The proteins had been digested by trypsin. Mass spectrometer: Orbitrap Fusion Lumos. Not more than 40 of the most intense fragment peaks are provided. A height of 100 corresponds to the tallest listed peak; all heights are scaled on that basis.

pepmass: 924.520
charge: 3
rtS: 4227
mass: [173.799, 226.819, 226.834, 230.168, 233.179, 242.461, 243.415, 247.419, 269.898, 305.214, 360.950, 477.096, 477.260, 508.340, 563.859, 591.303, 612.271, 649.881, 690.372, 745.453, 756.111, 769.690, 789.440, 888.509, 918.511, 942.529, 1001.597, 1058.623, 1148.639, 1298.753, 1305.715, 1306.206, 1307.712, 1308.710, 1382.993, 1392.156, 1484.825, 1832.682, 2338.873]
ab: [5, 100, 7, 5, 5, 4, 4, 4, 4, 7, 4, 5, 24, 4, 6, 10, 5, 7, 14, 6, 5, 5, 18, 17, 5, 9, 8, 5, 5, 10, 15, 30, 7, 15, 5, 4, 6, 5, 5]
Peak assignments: 508.340 y(2) +GK(tmtpro); 563.859 y(5)²⁺ +EGK(tmtpro); 1298.753 y(7) +GD; 649.881 y(7)²⁺; 1484.825 y(8) +W; 942.529 y(12)²⁺; 477.260 b(2) +(tmtpro)-GN(deam); 591.303 b(3) +N; 690.372 b(4) +V; 789.440 b(5) +V; 888.509 b(6) +V; 1001.597 b(7) +L; 1058.623 b(8) +G; 918.511 precursor-H2O³⁺; 305.214 cleaved tag
Candidate sequences:
1) (tmtpro)-GN(deam)NVVVLGTQWGDEGK(tmtpro)GK(tmtpro)	95%
PTMs: a TMTpro tag on the N-terminus, deamidation on N2, a TMTpro tag on K16 and a TMTpro tag on K18 | Cleavages seen: 11 of 17 | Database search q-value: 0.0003